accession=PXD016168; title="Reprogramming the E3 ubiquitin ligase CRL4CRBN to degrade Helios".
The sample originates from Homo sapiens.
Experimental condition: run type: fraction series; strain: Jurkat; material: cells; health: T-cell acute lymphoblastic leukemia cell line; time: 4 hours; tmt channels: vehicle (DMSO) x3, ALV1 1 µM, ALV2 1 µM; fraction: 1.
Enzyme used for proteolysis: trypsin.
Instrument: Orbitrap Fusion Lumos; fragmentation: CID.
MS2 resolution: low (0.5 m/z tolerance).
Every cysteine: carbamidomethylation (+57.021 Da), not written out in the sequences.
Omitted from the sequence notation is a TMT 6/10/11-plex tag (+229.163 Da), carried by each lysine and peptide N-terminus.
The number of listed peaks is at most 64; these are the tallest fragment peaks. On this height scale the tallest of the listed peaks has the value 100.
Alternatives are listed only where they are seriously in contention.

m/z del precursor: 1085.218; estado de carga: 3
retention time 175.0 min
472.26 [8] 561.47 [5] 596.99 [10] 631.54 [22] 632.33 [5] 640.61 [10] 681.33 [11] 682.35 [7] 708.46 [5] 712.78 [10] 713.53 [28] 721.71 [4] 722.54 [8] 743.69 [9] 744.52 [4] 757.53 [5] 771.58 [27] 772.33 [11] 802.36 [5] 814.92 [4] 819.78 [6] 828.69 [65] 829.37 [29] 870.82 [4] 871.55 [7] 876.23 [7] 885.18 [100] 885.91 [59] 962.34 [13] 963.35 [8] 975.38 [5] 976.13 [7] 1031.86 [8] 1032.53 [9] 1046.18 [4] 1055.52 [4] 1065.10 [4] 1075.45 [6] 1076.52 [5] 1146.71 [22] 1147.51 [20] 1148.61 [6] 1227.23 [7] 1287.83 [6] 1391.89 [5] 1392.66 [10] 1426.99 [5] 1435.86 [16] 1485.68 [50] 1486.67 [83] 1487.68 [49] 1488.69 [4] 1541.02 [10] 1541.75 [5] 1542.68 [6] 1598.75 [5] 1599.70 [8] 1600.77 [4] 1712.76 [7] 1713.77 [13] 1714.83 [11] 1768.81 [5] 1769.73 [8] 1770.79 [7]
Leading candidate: ADHQPLTEASYVNLPT[+27.9949]IALCNTDSPLR
Reliability: 0.80
Next best: anything else, 0.20
Ion assignments:
mz,ion
472.26,y4
802.36,y7 +NTD
962.34,y8 +C
1075.45,y9 +L
1485.68,y13
743.69,y13(2+)
1598.75,y14 +L
1712.76,y15 +N
1031.86,y18(2+) +SYV
681.33,b4
561.47,b8(2+)
596.99,b9(2+) +A
640.61,b10(2+) +S
1541.75,b12 +YV
771.58,b12(2+)
828.69,b13(2+) +N
1768.81,b14 +L
885.18,b14(2+)
1391.89,b23(2+)
631.54,b10-18(2+)
1146.71,b19(2+) or y10
963.35,y8 13C
1076.52,y9 13C
1542.68,b12 13C